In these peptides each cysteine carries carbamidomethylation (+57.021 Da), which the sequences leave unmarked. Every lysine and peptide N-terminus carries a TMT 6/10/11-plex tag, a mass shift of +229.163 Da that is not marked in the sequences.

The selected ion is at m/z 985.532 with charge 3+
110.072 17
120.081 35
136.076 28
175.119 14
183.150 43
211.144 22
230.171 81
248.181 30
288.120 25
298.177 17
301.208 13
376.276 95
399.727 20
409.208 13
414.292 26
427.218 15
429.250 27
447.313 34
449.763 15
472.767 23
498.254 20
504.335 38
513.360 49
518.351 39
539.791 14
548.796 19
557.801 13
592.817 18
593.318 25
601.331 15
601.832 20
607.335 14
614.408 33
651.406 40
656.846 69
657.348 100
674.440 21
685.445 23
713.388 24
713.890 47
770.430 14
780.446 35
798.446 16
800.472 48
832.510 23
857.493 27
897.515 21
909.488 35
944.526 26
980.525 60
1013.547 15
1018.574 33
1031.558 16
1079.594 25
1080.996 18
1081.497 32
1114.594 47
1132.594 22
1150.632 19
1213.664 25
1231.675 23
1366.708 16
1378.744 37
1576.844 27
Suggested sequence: ALVTADGSSTVFPISEAVAEEFQK [99%]
Formula: C127[13C]8H214N28[15N]2O43
Share of listed intensity explained: 56%
Protein match: Protein SphX (sphX, P39665)
Residues: 35-58
Species: Synechococcus elongatus
Observed mass: 2953.574 Da
Peak assignments:
immonium F 120.081
PI-CO internal 183.150
PI internal 211.144
cleaved tag 230.171
TAD internal 288.120
PIS internal 298.177
b1 301.208
y1 376.276
b2 414.292
PISE internal 427.218
PISEA internal 498.254
y2 504.335
b3 513.360
b4 614.408
y3 651.406
b5 685.445
y4 780.446
b6 800.472
b7 857.493
y5 909.488
b8 944.526
y6 980.525
b9-H2O 1013.547
b9 1031.558
y7 1079.594
b10-H2O 1114.594
y8 1150.632
b11-H2O 1213.664
b11 1231.675
y10 1366.708
b12 1378.744
y12 1576.844

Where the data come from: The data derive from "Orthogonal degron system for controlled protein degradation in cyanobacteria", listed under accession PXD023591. The specimen is from Synechococcus elongatus PCC 7942 = FACHB-805. Sample conditions: strain: PCC 7942; method: TMT labelling, nanoLC-MS/MS Q Exactive HF-X, HCD DDA; mixed conditions: uninduced, 2 h induced, 4 h induced degron system (3 replicates each). The protease here was trypsin.